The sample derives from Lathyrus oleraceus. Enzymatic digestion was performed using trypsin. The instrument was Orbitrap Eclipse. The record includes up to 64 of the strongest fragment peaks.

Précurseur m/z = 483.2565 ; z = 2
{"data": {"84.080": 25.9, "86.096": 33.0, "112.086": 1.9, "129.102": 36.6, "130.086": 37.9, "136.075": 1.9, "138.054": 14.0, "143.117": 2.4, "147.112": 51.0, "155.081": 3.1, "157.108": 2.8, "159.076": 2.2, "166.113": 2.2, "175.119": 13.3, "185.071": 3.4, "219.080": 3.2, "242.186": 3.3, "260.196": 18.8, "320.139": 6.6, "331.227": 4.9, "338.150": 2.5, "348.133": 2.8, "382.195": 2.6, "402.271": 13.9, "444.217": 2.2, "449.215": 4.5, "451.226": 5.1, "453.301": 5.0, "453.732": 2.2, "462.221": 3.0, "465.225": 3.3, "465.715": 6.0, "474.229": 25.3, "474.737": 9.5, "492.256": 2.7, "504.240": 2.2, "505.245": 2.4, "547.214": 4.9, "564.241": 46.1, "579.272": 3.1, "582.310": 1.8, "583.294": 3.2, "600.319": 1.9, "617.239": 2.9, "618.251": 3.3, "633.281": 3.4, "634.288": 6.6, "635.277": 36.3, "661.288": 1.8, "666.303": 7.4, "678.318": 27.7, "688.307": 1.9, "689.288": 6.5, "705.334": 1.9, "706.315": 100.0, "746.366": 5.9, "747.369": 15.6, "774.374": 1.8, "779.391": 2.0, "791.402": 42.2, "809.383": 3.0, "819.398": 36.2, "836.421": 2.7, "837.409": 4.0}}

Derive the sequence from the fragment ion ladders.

The precursor is at m/z 483.2565, its charge is 2+, and its neutral mass is 964.498 Da.

y ladder as read from the C-terminus, with water plus a proton (19.018) as the base:
y1 147.112: +128.094 = K
y2 260.196: +113.084 = L/I
y4 402.271: +142.075 = tentatively A + A
Mass difference, last y ion to MH+: 563.23 = residues left unassigned

b ladder from the N-terminus, baseline proton = 1.007:
b 449.215: +448.208 = residues left unassigned
b 564.241: +115.026 = D
b 635.277: +71.036 = A
b 706.315: +71.038 = A
b 819.398: +113.083 = L/I
Between the last b ion and the whole peptide (MH+ - H2O): 128.10 = K

The steps fix <448.208>DAALK, where a mass stands for residues that they leave open. Read L as L or I.

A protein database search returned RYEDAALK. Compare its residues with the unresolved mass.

RYE accounts for the 448.208 gap (calc. 448.207).
Peptide mass: 964.498 Da (calculated).

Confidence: 0.99
Peak assignments:
b6 706.32
y1 147.11
b4 564.24
a7 791.40
y1-NH3 130.09
y1-H2O 129.10
b5 635.28
b7 819.40
imm(L/I) 86.10
a6 678.32
imm(K-NH3) 84.08
y2 260.20
y4 402.27
prec-NH3 2+ 474.74
b6-NH3 689.29
b4-NH3 547.21
b3 449.22
y2-H2O 242.19
b5-NH3 618.25
imm(R-NH3) 112.09
b6-H2O 688.31
imm(Y) 136.08